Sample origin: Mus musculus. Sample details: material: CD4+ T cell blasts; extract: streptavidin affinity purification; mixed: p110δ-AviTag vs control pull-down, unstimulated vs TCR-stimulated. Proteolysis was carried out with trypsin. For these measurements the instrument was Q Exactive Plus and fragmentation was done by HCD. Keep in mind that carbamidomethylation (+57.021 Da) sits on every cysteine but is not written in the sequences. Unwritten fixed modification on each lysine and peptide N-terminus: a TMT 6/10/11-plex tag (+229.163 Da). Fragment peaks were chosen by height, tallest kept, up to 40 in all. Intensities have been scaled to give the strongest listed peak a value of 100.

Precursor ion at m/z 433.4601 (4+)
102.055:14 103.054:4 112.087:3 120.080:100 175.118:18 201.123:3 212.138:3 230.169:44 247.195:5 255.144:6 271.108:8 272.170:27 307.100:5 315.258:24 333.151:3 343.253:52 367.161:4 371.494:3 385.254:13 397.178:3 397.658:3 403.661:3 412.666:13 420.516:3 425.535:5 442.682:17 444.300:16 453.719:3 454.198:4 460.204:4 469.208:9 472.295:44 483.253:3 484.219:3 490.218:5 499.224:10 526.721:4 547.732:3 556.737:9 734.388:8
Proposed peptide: LEFDISVCDLPR, carrying a calcium ion in place of two protons (+37.947 Da) at an undetermined site (90%)
Observed mass: 1729.811 Da
Assigned peaks: [(102.055, "imm(E)"), (112.087, "imm(R-NH3)"), (120.080, "imm(F)"), (175.118, "y1"), (201.123, "int. IS"), (230.169, "cleaved tag"), (255.144, "y2-NH3"), (272.170, "y2"), (315.258, "a1"), (343.253, "b1"), (385.254, "y3"), (442.682, "y7(2+)"), (444.300, "a2"), (472.295, "b2"), (490.218, "y8-H2O(2+)"), (499.224, "y8(2+)"), (547.732, "y9-H2O(2+)"), (556.737, "y9(2+)"), (734.388, "b4")]